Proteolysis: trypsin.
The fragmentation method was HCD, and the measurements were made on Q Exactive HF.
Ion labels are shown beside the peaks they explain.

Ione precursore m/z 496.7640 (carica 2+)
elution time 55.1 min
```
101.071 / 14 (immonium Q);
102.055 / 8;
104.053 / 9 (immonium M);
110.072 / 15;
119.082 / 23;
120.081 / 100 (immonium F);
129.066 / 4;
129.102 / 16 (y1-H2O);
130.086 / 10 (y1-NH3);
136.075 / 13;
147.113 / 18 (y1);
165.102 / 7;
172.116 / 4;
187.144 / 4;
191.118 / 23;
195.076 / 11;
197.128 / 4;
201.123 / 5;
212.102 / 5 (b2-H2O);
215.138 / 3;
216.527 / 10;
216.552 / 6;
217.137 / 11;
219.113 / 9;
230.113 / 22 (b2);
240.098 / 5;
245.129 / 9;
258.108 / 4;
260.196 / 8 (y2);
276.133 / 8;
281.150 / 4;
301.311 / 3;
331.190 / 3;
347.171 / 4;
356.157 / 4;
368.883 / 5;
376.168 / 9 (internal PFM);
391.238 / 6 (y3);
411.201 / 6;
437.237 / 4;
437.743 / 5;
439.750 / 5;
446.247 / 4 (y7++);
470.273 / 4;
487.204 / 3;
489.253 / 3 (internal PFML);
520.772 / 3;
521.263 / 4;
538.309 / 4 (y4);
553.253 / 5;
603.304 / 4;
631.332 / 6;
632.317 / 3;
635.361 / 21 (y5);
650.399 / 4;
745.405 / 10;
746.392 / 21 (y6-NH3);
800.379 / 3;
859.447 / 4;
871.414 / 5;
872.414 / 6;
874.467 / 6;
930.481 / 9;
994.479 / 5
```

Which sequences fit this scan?
TQQPFMLK (99%)

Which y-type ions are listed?
y1, y2, y3, y4, y5 and y7.

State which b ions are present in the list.
b2.

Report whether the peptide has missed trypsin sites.
None.

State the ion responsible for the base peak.
m/z 120.081: immonium F, the immonium ion of phenylalanine.